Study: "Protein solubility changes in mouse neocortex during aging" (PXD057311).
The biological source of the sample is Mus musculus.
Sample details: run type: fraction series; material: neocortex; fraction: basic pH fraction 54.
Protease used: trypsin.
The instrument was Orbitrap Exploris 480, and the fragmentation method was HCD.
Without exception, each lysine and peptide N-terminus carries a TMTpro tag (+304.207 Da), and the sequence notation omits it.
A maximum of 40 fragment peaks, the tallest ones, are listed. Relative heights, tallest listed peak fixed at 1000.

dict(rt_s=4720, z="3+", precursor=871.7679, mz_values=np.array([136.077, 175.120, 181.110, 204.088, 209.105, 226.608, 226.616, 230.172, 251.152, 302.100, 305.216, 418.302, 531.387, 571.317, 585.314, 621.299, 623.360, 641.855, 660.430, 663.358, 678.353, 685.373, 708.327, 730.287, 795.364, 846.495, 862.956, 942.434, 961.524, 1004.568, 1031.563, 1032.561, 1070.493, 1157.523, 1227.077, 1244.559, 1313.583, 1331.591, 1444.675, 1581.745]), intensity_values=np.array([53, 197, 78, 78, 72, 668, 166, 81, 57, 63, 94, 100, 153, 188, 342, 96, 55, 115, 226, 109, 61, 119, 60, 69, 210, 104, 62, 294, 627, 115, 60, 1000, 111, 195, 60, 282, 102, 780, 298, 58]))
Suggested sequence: LLEGEDAHLSSSQFSSGSQSSR
Conf.: confident
Alternatives: none close
PTMs: only the fixed ones
Elemental formula: C102[13C]7H174N30[15N]2O42
Calculated mass: 2612.2639 Da
Matched intensity: 78%
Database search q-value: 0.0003
Identified fragments:
m/z 175.120: y1
m/z 621.299: y6
m/z 708.327: y7
m/z 795.364: y8
m/z 942.434: y9
m/z 1070.493: y10
m/z 1157.523: y11
m/z 1244.559: y12
m/z 1331.591: y13
m/z 1444.675: y14
m/z 1581.745: y15
m/z 418.302: b1
m/z 531.387: b2
m/z 660.430: b3
m/z 846.495: b5
m/z 961.524: b6
m/z 1032.561: b7
m/z 585.314: b8 2+
m/z 641.855: b9 2+
m/z 685.373: b10 2+
m/z 1313.583: y13-H2O
m/z 1004.568: a7
m/z 181.110: int. AH-CO
m/z 209.105: int. AH
m/z 251.152: int. HL
m/z 302.100: int. GED
m/z 305.216: cleaved tag